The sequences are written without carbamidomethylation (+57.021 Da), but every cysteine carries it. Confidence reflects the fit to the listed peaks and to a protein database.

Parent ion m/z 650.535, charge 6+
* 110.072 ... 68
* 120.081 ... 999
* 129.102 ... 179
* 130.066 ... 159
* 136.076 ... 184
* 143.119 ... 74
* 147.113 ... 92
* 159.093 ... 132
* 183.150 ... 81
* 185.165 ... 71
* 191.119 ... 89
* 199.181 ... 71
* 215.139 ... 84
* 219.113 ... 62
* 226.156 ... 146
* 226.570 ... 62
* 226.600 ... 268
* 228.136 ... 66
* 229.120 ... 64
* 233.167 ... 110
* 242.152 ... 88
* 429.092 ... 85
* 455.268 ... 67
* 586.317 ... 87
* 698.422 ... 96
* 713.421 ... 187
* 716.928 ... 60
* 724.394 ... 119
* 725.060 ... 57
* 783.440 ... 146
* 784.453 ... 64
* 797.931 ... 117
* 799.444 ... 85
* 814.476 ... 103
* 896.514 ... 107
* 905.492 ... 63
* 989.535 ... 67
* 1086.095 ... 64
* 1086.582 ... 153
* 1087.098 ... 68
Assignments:
m/z 120.081: immonium F
m/z 129.102: y1-H2O
m/z 147.113: y1
m/z 183.150: a2
m/z 455.268: b4
m/z 724.394: y21 3+
m/z 783.440: b7
m/z 797.931: y15 2+
m/z 799.444: y23 3+
m/z 896.514: b8
m/z 1086.095: y21 2+
m/z 1087.098: b20-H2O 2+
Peptide call: LPPFITNLFAFLQPKPPPATIDANAPKPTGEKEPLK (60%); alternatively something unlisted (40%)
Observed mass: 3897.166 Da

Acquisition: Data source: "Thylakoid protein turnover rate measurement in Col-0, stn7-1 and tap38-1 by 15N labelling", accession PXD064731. Sample organism: Arabidopsis thaliana. Proteolytic enzyme: trypsin. Precursors were fragmented using HCD; instrument: Orbitrap Exploris 240.